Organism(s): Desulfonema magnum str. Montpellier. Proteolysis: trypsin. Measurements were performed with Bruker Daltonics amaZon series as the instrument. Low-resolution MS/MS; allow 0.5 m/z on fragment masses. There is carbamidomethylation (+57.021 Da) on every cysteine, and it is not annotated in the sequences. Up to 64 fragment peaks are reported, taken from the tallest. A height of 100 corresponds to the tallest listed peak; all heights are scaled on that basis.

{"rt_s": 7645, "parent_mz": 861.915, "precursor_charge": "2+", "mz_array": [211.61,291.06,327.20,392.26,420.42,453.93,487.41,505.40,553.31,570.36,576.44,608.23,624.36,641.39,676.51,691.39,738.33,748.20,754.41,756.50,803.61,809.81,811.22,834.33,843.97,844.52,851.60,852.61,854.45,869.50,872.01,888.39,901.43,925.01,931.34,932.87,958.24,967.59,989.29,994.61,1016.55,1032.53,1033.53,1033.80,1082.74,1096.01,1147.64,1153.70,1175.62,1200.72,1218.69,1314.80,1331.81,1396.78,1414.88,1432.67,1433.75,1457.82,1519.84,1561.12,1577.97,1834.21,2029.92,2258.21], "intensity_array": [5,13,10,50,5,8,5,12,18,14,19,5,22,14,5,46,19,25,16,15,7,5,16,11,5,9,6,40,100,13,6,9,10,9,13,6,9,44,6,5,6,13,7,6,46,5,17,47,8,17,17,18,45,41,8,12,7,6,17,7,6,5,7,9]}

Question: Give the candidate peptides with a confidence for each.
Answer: GGIVNEADLYDAITSGK, probability 0.99

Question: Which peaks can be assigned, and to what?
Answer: 327.20 b4, 392.26 y4, 487.41 y5-18, 505.40 y5, 553.31 b6-17, 570.36 b6, 576.44 y6, 624.36 b7-17, 641.39 b7, 691.39 y7, 738.33 b8-18, 756.50 b8, 851.60 b9-18, 852.61 precursor-18^2, 854.45 y8, 869.50 b9, 967.59 y9, 1032.53 b10, 1033.53 b10 iso1, 1082.74 y10, 1147.64 b11, 1153.70 y11, 1200.72 b12-18, 1218.69 b12, 1314.80 b13-17, 1331.81 b13, 1396.78 y13, 1414.88 b14-18, 1432.67 b14, 1433.75 b14 iso1, 1519.84 b15

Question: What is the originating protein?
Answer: D-3-phosphoglycerate dehydrogenase (serA2, A0A975GS90), residues 232 to 248.

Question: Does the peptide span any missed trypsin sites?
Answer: No.

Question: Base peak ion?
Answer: Ion: y8. m/z: 854.45. Corresponds to the last 8 residues (YDAITSGK), charge 1+.

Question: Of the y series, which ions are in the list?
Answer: y4, y5, y6, y7, y8, y9, y10, y11 and y13.